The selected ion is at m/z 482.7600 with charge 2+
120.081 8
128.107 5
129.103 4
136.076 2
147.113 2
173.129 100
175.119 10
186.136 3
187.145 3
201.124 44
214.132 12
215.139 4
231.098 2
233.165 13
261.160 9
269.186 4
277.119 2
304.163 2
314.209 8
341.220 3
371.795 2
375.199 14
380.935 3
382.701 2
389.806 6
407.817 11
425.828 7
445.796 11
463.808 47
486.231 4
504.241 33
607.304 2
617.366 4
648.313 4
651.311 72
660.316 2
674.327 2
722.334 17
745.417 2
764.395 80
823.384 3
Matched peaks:
| m/z | ion |
|---|---|
| 175.119 | y1 |
| 304.163 | y2 |
| 375.199 | y3 |
| 504.241 | y4 |
| 651.311 | y5 |
| 764.395 | y6 |
| 382.701 | y6^2 |
| 201.124 | b2 |
| 314.209 | b3 |
| 486.231 | y4-H2O |
| 173.129 | a2 |
| 233.165 | int(IF-CO) |
| 261.160 | int(IF) |
| 277.119 | int(FE) |
| 120.081 | immonium F |
Assignment: SIIFEAER
Confidence: 99%
PTMs: none | Molecular formula: C43H69N11O14 | Monoisotopic mass: 963.5025 Da | Explained intensity: 71% | Bonds covered: 6 of 7 | Organism: Homo sapiens | Measured neutral mass: 963.505 Da

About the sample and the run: The sample was obtained from Homo sapiens. Proteins were digested with trypsin. How were the ions fragmented? By HCD.